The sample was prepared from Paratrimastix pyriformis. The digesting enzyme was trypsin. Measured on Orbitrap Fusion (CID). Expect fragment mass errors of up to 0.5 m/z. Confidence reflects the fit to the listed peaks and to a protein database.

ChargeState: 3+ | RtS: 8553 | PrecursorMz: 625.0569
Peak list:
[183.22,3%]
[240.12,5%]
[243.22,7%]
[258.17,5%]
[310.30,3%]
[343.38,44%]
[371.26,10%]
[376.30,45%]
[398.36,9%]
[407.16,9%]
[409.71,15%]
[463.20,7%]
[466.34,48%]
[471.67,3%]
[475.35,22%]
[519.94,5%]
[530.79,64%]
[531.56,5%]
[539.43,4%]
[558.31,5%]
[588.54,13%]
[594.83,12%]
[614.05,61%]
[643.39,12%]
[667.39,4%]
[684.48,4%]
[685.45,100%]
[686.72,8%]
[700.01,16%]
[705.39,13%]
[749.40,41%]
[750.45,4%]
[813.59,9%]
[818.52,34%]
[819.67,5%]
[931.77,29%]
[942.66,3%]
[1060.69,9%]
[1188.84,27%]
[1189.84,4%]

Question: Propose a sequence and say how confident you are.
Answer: (+229.16)-SLQFILEQPLVK(+229.16) [99%]

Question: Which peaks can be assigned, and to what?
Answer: 343.38 y4^2, 376.30 y1, 407.16 y5^2, 409.71 b5^2, 466.34 b6^2, 475.35 y2, 530.79 b7^2, 558.31 b3, 588.54 y3, 594.83 b8^2, 643.39 b9^2, 685.45 y4, 700.01 b10^2, 705.39 b4, 749.40 b11^2, 813.59 y5, 818.52 b5, 819.67 b5 isotope, 931.77 b6, 942.66 y6, 1060.69 b7, 1188.84 b8, 1189.84 b8 isotope